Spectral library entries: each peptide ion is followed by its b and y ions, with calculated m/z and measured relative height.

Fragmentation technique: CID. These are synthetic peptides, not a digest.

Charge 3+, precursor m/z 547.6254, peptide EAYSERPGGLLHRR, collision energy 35
175.119	384	y(1)
201.087	77	b(2)
234.643	77	y(3) 2+
331.220	77	y(2)
451.182	154	b(4)
453.275	692	y(8) 2+
468.279	231	y(3)
530.757	307	b(10) 2+
531.326	692	y(9) 2+
587.299	307	b(11) 2+
595.847	154	y(10) 2+
639.363	307	y(11) 2+
720.895	692	y(12) 2+
733.879	999	b(13) 2+
736.326	77	b(6)
756.413	231	y(13) 2+

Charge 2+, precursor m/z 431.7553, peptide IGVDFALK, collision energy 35
147.113	50	y(1)
171.113	210	b(2)
260.197	40	y(2)
270.181	70	b(3)
331.234	30	y(3)
346.703	80	y(6) 2+
375.213	70	y(7) 2+
385.208	110	b(4)
478.302	130	y(4)
532.277	20	b(5)
593.329	380	y(5)
603.314	40	b(6)
692.398	619	y(6)
716.398	60	b(7)
749.419	999	y(7)

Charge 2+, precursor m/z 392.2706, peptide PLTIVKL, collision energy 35
132.102	60	y(1)
211.144	420	b(2)
260.197	100	y(2)
287.202	20	y(5) 2+
312.192	100	b(3)
326.723	100	b(6) 2+
359.265	120	y(3)
425.276	100	b(4)
472.349	100	y(4)
524.344	260	b(5)
573.397	999	y(5)
652.439	140	b(6)
686.481	100	y(6)

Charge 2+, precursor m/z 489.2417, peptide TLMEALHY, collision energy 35
182.081	20	y(1)
215.139	320	b(2)
319.140	50	y(2)
346.180	40	b(3)
382.176	120	y(6) 2+
398.705	30	b(7) 2+
432.224	60	y(3)
438.718	20	y(7) 2+
475.222	60	b(4)
503.261	90	y(4)
546.259	20	b(5)
632.304	200	y(5)
659.343	30	b(6)
763.344	999	y(6)
796.402	40	b(7)

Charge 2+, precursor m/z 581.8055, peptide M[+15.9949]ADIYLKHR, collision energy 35
175.119	212	y(1)
219.080	272	b(2)
277.182	30	y(4) 2+
312.178	999	y(2)
334.107	394	b(3)
358.714	30	y(5) 2+
415.256	333	y(6) 2+
440.273	575	y(3)
447.191	242	b(4)
472.769	394	y(7) 2+
494.750	30	b(8) 2+
508.288	121	y(8) 2+
553.357	545	y(4)
610.254	272	b(5)
716.420	939	y(5)
723.338	424	b(6)
829.504	605	y(6)
851.433	182	b(7)
944.531	333	y(7)
988.492	61	b(8)
1015.568	61	y(8)

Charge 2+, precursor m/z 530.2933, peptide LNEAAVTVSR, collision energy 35
175.119	114	y(1)
228.134	342	b(2)
262.151	171	y(2)
316.690	57	y(6) 2+
357.177	228	b(3)
361.219	200	y(3)
416.730	342	y(8) 2+
428.214	428	b(4)
462.267	913	y(4)
473.751	228	y(9) 2+
499.251	571	b(5)
561.336	828	y(5)
598.320	314	b(6)
632.373	999	y(6)
699.367	86	b(7)
703.410	714	y(7)
798.436	86	b(8)
832.452	970	y(8)
885.468	86	b(9)
946.495	114	y(9)

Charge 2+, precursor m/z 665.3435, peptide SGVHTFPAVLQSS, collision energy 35
321.140	80	y(3)
381.188	20	b(4)
399.201	30	b(8) 2+
434.225	210	y(4)
448.735	140	b(9) 2+
482.236	30	b(5)
505.277	400	b(10) 2+
533.293	60	y(5)
543.783	20	y(10) 2+
569.306	649	b(11) 2+
593.317	30	y(11) 2+
604.330	190	y(6)
612.822	869	b(12) 2+
621.828	20	y(12) 2+
629.304	210	b(6)
701.383	190	y(7)
726.357	20	b(7)
797.394	140	b(8)
848.451	20	y(8)
896.462	999	b(9)
949.499	10	y(9)
1009.547	420	b(10)
1086.558	10	y(10)
1137.605	190	b(11)

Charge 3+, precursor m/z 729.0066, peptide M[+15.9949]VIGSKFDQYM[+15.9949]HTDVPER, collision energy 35
247.111	50	b(2)
360.195	200	b(3)
401.214	250	y(3)
427.212	100	y(7) 2+
500.283	649	y(4)
582.261	100	y(9) 2+
615.310	200	y(5)
646.290	150	y(10) 2+
666.802	50	b(11) 2+
703.804	150	y(11) 2+
716.357	599	y(6)
777.338	200	y(12) 2+
785.855	100	b(13) 2+
841.386	100	y(13) 2+
843.369	549	b(14) 2+
853.416	200	y(7)
884.902	100	y(14) 2+
892.903	200	b(15) 2+
894.439	350	b(8)
913.412	999	y(15) 2+
969.954	949	y(16) 2+
1000.452	50	y(8)
1005.950	250	b(17) 2+

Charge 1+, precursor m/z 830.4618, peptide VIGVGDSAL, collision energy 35
270.181	10	b(3)
369.250	40	b(4)
405.198	10	y(4)
426.271	30	b(5)
462.219	100	y(5)
541.298	140	b(6)
561.288	130	y(6)
618.309	859	y(7)
628.330	160	b(7)
699.367	999	b(8)
731.393	50	y(8)

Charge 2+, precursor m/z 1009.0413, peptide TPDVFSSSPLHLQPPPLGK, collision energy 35
314.135	20	b(3)
413.203	40	b(4)
414.271	90	y(4)
493.793	50	y(9) 2+
511.324	180	y(5)
560.271	20	b(5)
584.785	10	b(11) 2+
608.377	979	y(6)
647.304	20	b(6)
685.893	10	y(13) 2+
729.409	40	y(14) 2+
734.336	10	b(7)
736.435	40	y(7)
802.943	80	y(15) 2+
821.368	40	b(8)
849.519	90	y(8)
850.936	50	b(16) 2+
852.478	170	y(16) 2+
907.478	40	b(17) 2+
909.991	260	y(17) 2+
918.420	20	b(9)
935.989	60	b(18) 2+
958.517	30	y(18) 2+
986.578	260	y(9)
1031.504	20	b(10)
1099.662	20	y(10)
1168.563	110	b(11)
1196.715	280	y(11)
1281.647	150	b(12)
1283.747	140	y(12)
1370.779	70	y(13)
1409.706	999	b(13)
1457.811	100	y(14)
1506.759	50	b(14)
1603.812	20	b(15)
1604.880	80	y(15)

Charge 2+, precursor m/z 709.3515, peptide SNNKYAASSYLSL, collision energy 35
219.134	140	y(2)
316.125	20	b(3)
332.218	110	y(3)
444.220	160	b(4)
462.215	30	b(9) 2+
495.281	120	y(4)
543.746	170	b(10) 2+
582.313	360	y(5)
600.288	460	b(11) 2+
607.283	180	b(5)
608.814	160	y(11) 2+
643.804	999	b(12) 2+
665.836	40	y(12) 2+
669.345	470	y(6)
678.321	589	b(6)
740.383	310	y(7)
749.358	889	b(7)
811.420	150	y(8)
836.390	559	b(8)
923.422	280	b(9)
974.483	170	y(9)
1086.485	490	b(10)
1102.578	40	y(10)
1199.569	719	b(11)
1216.621	60	y(11)
1286.601	20	b(12)

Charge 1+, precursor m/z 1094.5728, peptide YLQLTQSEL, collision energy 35
405.213	70	b(3)
476.235	40	y(4)
518.297	70	b(4)
577.283	140	y(5)
619.345	230	b(5)
690.367	80	y(6)
747.404	410	b(6)
818.425	180	y(7)
834.436	370	b(7)
963.478	999	b(8)